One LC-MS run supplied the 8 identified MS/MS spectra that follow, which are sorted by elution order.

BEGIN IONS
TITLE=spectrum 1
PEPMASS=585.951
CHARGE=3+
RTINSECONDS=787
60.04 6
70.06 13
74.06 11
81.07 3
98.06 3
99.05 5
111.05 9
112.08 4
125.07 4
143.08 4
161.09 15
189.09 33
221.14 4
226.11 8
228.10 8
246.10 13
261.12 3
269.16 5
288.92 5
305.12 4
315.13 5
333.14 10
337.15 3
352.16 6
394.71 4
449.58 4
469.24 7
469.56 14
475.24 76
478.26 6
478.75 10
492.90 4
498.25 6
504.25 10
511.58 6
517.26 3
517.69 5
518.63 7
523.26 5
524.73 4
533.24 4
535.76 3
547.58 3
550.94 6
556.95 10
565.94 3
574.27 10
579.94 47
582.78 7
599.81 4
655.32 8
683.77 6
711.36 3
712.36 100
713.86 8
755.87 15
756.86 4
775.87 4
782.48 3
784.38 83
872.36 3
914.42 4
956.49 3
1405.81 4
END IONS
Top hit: STGSPQQDAPGRPSSQR - 0.90
Peak identities: imm(P) (70.06), imm(T) (74.06), a2 (161.09), b2 (189.09), b3-H2O (228.10), b3 (246.10), b4-H2O (315.13), b4 (333.14), y9-H2O++ (469.24), y9++ (478.26), y14+++ (504.25), y15+++ (523.26), y10++ (535.76), prec-H2O+++ (579.94), b12-H2O++ (582.78), y11++ (599.81), y12-NH3++ (655.32), y13++ (712.36), y14++ (755.87), y15-NH3++ (775.87), y15++ (784.38), b9 (872.36)

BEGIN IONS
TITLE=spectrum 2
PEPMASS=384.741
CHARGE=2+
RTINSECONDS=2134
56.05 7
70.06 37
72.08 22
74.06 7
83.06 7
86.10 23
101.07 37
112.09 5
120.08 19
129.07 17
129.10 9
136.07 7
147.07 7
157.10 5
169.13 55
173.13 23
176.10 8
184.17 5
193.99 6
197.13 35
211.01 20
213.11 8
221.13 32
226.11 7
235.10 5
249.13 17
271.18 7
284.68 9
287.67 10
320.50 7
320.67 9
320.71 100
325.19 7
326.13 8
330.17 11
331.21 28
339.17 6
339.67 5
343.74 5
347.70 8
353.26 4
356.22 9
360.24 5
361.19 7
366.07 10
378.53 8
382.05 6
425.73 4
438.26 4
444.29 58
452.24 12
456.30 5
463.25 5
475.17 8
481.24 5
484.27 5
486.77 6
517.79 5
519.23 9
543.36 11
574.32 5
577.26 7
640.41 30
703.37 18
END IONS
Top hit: GAPVLGVR - 0.99
Peak identities: imm(P) (70.06), imm(V) (72.08), imm(L/I) (86.10), a2 (101.07), imm(R-NH3) (112.09), b2 (129.07), internal GV-CO (129.10), internal GV (157.10), internal PV-CO (169.13), internal PV (197.13), y6++ (320.71), b4 (325.19), y3 (331.21), y7++ (356.22), y4 (444.29), y5 (543.36), y6 (640.41)

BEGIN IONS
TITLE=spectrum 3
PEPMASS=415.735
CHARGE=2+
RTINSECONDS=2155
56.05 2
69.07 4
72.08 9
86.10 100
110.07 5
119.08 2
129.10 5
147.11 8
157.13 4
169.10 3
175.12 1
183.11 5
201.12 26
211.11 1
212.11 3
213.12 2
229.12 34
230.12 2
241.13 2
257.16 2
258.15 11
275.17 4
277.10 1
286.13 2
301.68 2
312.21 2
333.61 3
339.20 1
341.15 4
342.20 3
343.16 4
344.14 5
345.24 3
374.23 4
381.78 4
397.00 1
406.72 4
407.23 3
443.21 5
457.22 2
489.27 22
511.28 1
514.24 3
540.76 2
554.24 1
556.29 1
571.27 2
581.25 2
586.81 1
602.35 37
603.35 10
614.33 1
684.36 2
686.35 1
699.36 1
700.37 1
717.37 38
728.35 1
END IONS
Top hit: LDIDVQK - 0.99
Peak identities: imm(V) (72.08), imm(L/I) (86.10), y1 (147.11), a2 (201.12), b2-H2O (211.11), b2 (229.12), y2-H2O (257.16), y2-NH3 (258.15), y2 (275.17), y5++ (301.68), b3 (342.20), internal DID (344.14), y3 (374.23), prec-H2O++ (406.72), b4 (457.22), y4 (489.27), b5 (556.29), y5 (602.35), b6 (684.36), y6-H2O (699.36), y6 (717.37)

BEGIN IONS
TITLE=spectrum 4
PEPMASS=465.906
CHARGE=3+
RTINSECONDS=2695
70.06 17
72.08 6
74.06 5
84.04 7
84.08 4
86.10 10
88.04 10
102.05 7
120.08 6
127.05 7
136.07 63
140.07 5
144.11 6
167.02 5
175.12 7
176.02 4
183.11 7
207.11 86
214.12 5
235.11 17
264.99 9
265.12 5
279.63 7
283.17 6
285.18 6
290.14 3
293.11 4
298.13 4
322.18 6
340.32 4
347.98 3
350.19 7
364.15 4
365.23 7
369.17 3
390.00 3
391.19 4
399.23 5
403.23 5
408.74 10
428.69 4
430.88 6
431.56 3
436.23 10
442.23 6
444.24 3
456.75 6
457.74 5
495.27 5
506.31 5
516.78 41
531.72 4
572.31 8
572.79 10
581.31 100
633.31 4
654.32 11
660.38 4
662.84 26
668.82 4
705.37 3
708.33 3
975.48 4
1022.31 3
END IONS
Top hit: AYETDRGPAIFR - 0.99
Peak identities: imm(P) (70.06), imm(T) (74.06), imm(L/I) (86.10), imm(D) (88.04), imm(E) (102.05), imm(F) (120.08), imm(Y) (136.07), y1 (175.12), a2 (207.11), b2 (235.11), internal YE (293.11), y2 (322.18), b3 (364.15), y7++ (408.74), y11+++ (442.23), y8-NH3++ (457.74), y4 (506.31), y9++ (516.78), y10-H2O++ (572.31), y10-NH3++ (572.79), y10++ (581.31), y11-NH3++ (654.32), y6 (660.38), y11++ (662.84)

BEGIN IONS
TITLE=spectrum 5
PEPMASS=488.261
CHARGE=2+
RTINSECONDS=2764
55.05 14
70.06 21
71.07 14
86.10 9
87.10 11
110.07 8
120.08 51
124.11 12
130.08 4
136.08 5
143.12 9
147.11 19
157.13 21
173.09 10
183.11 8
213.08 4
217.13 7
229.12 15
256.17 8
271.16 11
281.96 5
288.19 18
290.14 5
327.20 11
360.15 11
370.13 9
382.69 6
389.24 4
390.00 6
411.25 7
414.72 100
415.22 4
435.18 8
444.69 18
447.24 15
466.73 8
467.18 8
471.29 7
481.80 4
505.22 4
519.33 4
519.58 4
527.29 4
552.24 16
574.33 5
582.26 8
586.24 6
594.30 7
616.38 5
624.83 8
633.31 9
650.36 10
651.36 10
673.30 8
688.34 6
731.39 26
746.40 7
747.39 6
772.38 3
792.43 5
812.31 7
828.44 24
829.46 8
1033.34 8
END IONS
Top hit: FPDEAGVIK - 0.95
Peak identities: imm(P) (70.06), imm(L/I) (86.10), imm(F) (120.08), y1-NH3 (130.08), y1 (147.11), a2 (217.13), b3 (360.15), y8++ (414.72), y7 (731.39), y8 (828.44)

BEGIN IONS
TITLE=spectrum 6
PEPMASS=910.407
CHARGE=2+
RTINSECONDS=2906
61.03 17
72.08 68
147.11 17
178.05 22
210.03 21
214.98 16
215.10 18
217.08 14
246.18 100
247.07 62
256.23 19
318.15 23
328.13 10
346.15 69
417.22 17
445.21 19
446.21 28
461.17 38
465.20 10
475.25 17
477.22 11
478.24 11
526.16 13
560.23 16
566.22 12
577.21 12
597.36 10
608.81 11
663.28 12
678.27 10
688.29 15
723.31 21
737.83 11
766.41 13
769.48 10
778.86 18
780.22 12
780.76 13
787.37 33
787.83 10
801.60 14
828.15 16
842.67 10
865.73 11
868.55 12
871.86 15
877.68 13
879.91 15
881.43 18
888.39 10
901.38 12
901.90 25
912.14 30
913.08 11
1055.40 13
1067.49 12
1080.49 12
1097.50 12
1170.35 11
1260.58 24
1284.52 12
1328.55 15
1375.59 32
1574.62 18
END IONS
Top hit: MDVVDYSEDKYNDVK - 0.99
Peak identities: imm(V) (72.08), y1 (147.11), internal SE (217.08), y2 (246.18), b2 (247.07), a3 (318.15), b3-H2O (328.13), b3 (346.15), b4 (445.21), internal VDYS (465.20), y4 (475.25), b5 (560.23), y11++ (688.29), b6 (723.31), y12++ (737.83), y6 (766.41), y13-NH3++ (778.86), y13++ (787.37), b13++ (787.83), y7 (881.43), prec-NH3++ (901.90), y9-NH3 (1080.49), y9 (1097.50), y10 (1260.58), b11-NH3 (1328.55), y11 (1375.59), b13 (1574.62)

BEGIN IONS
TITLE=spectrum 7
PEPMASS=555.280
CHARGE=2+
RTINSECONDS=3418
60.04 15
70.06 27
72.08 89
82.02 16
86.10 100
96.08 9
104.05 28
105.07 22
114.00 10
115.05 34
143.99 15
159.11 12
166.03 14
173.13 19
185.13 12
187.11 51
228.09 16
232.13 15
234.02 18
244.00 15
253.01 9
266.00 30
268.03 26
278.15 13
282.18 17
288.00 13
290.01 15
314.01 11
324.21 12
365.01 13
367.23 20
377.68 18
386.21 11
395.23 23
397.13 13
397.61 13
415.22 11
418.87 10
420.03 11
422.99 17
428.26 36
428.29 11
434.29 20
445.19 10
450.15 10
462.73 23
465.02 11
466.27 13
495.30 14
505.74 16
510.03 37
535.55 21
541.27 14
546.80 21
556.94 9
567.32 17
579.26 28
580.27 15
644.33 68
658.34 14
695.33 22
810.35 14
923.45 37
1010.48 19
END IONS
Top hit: VSLDELYDR - 0.99
Peak identities: imm(S) (60.04), imm(V) (72.08), imm(L/I) (86.10), a2 (159.11), b2 (187.11), b3-H2O (282.18), b4 (415.22), internal SLDE (445.19), y8++ (505.74), y5 (695.33), y6 (810.35), y7 (923.45), y8 (1010.48)

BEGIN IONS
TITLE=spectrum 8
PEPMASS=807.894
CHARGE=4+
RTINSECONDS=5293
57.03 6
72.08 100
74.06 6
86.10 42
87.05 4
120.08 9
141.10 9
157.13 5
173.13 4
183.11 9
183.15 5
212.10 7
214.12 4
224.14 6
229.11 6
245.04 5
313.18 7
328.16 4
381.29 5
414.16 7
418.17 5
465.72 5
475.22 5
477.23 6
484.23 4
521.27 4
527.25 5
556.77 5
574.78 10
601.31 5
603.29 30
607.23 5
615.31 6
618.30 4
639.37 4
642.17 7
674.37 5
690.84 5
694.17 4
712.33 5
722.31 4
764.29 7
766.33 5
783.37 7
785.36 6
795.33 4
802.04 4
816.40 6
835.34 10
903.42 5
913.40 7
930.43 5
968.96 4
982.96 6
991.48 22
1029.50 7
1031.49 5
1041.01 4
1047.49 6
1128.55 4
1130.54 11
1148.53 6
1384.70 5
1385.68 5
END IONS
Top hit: LDTFDNELVTVPNSDLANAAVVNNVANDQR - 0.90
Peak identities: imm(V) (72.08), imm(T) (74.06), imm(L/I) (86.10), imm(N) (87.05), imm(F) (120.08), internal PN (212.10), internal VN (214.12), internal VVN (313.18), internal PNSD (414.16), y8++ (465.72), b4 (477.23), y5 (603.29), y7 (816.40), b7 (835.34), y8-NH3 (913.40), y8 (930.43), y19-NH3++ (982.96), y19++ (991.48), y9 (1029.50), y20++ (1041.01), b9 (1047.49), y10 (1128.55), b10-H2O (1130.54), b10 (1148.53), y13 (1384.70)

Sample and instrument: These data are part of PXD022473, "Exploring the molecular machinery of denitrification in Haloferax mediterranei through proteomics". Sample organism: Haloferax mediterranei ATCC 33500. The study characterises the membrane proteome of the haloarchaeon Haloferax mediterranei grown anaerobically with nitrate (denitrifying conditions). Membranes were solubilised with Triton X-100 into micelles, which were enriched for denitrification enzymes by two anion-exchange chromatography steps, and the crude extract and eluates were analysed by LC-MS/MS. Conditions of this sample: strain: R-4 (ATCC 33500); material: membrane fraction (detergent micelles); genotype: wild type; treatment: anaerobic with 50 mM nitrate (denitrifying); time: 6 days anaerobic incubation; medium: 20% salt water with 0.5% yeast extract; extract: Triton X-100 solubilised membrane proteins; method: reversed-phase peptide LC, positive ESI QTOF, Auto MS/MS. The digest was prepared with trypsin. Spectra were acquired by CID fragmentation.